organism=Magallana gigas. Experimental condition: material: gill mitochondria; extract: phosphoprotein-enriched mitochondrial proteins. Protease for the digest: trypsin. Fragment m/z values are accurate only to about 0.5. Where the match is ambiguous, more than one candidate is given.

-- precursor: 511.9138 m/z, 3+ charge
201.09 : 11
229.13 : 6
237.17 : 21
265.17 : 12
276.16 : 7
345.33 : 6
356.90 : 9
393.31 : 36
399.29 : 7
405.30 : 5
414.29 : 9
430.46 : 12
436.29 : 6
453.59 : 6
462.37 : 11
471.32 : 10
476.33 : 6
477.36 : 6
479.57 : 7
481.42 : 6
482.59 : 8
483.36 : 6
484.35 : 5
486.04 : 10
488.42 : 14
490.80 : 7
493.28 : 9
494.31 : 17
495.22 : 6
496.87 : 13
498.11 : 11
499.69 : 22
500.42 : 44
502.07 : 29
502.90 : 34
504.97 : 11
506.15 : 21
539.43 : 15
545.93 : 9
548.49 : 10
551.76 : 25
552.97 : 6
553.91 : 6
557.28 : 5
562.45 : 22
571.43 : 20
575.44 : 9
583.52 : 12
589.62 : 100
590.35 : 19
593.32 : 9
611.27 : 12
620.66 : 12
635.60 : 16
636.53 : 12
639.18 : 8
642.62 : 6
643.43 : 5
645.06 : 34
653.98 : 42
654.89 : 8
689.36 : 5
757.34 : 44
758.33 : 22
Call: THGSEVTDNSIFAR
Confidence: confident, 99%
Runners-up: nothing close
Modified residues: none | Chemical formula: C64H100N20O24 | Calculated mass: 1532.7219 Da | Precursor error: -1.5 ppm | Intensity explained: 17% | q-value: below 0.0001 | Neutral mass: 1532.720 Da | Residues whose order the peaks leave open: T1-V6, S10-I11, A13-R14
Fragment annotation: 393.31 = y3 | 593.32 = y5 | 611.27 = b6 | 356.90 = b7^2 | 414.29 = b8^2 | 471.32 = b9^2 | 571.43 = b11^2 | 645.06 = b12^2 | 229.13 = y2-17 | 689.36 = y6-18 | 462.37 = y8^2 or b9-18^2